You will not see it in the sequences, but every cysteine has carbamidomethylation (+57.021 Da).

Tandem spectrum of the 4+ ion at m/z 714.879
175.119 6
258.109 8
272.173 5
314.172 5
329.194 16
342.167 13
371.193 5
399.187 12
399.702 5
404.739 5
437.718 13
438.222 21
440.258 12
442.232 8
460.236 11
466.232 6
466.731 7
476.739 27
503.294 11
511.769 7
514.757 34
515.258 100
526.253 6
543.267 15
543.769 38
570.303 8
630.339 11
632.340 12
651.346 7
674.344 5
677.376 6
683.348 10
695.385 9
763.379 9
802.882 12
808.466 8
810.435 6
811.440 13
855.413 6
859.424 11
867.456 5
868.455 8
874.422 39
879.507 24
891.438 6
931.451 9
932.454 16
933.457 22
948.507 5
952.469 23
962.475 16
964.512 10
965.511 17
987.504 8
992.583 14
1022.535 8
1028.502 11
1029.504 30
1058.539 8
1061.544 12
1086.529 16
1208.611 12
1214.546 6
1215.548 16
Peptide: LRPGSPSLALFLSN[+0.9840]GHFVAQMEGLGTR
Confidence: 95%
Chemical formula: C127H202N36O37S
Share of listed intensity explained: 21%
Bond coverage: 14 of 26
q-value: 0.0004
Precursor neutral mass: 2855.487 Da
Fragment ions:
  175.119 y1
  503.294 y5
  632.340 y6
  763.379 y7
  891.438 y8
  962.475 y9
  1061.544 y10
  1208.611 y11
  802.882 y15++
  859.424 y16++
  695.385 b7
  808.466 b8
  404.739 b8++
  879.507 b9
  440.258 b9++
  992.583 b10
  677.376 b7-H2O

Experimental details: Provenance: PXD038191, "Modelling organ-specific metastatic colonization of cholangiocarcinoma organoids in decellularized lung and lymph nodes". Sample from Homo sapiens. The sample: material: decellularized lung tissue. Proteins were proteolysed with trypsin. How were the spectra acquired? On Orbitrap Fusion Lumos, using HCD.